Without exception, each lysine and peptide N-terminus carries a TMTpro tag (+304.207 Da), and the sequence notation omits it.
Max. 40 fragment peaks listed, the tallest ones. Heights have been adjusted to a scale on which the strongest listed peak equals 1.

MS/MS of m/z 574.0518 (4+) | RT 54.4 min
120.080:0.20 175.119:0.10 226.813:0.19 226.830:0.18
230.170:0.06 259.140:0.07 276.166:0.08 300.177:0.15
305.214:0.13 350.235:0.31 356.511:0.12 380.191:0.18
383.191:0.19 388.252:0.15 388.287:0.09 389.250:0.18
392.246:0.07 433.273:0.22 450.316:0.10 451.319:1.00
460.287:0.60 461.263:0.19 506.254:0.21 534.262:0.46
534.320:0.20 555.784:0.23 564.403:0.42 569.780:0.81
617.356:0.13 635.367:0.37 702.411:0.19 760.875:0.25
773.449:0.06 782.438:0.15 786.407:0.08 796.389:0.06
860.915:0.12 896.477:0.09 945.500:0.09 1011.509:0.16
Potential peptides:
#1 AGTHDSHGAPLGDAEIALTR: very high
Calculated monoisotopic mass: 2292.1783 Da
Precursor error: -0.1 ppm
Matched intensity: 49%
Cleavages seen: 13 of 19
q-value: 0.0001
Order not fixed by the main ion series: A1-G2, H4-D5, S6-G8, P10-L11, G12-D13
Assignments:
120.080:0.20(?) 175.119:0.10(y1) 226.813:0.19(?) 226.830:0.18(?)
230.170:0.06(?) 259.140:0.07(y2-NH3) 276.166:0.08(y2) 300.177:0.15(?)
305.214:0.13(cleaved tag) 350.235:0.31(?) 356.511:0.12(b8+++) 380.191:0.18(b9+++)
383.191:0.19(internal PLGD) 388.252:0.15(?) 388.287:0.09(?) 389.250:0.18(y3)
392.246:0.07(?) 433.273:0.22(b2) 450.316:0.10(?) 451.319:1.00(?)
460.287:0.60(y4) 461.263:0.19(?) 506.254:0.21(?) 534.262:0.46(b8++)
534.320:0.20(b3) 555.784:0.23(?) 564.403:0.42(?) 569.780:0.81(b9++)
617.356:0.13(?) 635.367:0.37(?) 702.411:0.19(y6) 760.875:0.25(b13++)
773.449:0.06(y7) 782.438:0.15(?) 786.407:0.08(b5) 796.389:0.06(b14++)
860.915:0.12(b15++) 896.477:0.09(?) 945.500:0.09(y9) 1011.509:0.16(?)

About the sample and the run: Enzyme used for proteolysis: trypsin. Analysis was carried out on Orbitrap Fusion Lumos.